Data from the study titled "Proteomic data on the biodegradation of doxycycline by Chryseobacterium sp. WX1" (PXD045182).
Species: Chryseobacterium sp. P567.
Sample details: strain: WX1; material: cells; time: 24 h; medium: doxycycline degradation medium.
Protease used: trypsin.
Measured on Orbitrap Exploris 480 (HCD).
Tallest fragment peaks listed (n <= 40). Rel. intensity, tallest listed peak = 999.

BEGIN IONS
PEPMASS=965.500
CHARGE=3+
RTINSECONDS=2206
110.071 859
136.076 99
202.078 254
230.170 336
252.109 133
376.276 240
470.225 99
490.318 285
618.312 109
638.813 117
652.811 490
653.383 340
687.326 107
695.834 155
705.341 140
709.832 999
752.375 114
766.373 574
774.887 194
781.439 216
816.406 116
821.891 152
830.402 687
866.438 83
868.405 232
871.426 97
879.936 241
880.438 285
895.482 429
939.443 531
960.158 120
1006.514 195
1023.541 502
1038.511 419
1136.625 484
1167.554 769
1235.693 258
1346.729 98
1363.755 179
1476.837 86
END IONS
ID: [TMT6plex]-EC[Carbamidomethyl]VSYAVEHNLQVIQNQYNK[TMT6plex] [near certain, 99%]
Mods: a TMT 6/10/11-plex tag on the N-terminus, carbamidomethylation on C2 and a TMT 6/10/11-plex tag on K20
Chemical formula: C121[13C]8H202N32[15N]2O39S
Theoretical neutral mass: 2893.4798 Da
Share of listed intensity explained: 89%
Backbone bonds with an ion: 17 of 19
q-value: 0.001
Measured neutral mass: 2893.478 Da
Residues whose order the peaks leave open: E1-V3
Peak identities: 110.071 is imm H; 136.076 is imm Y; 230.170 is intact tag; 252.109 is int(HN); 376.276 is y1; 490.318 is y2; 618.312 is b3; 652.811 is b9 2+; 653.383 is y3; 687.326 is b4-H2O; 705.341 is b4; 709.832 is b10 2+; 766.373 is b11 2+; 781.439 is y4; 821.891 is b12-NH3 2+; 830.402 is b12 2+; 868.405 is b5; 871.426 is b13-NH3 2+; 879.936 is b13 2+; 880.438 is b13 2+ 13C; 895.482 is y5; 939.443 is b6; 1006.514 is y6-NH3; 1023.541 is y6; 1038.511 is b7; 1136.625 is y7; 1167.554 is b8; 1235.693 is y8; 1346.729 is y9-NH3; 1363.755 is y9; 1476.837 is y10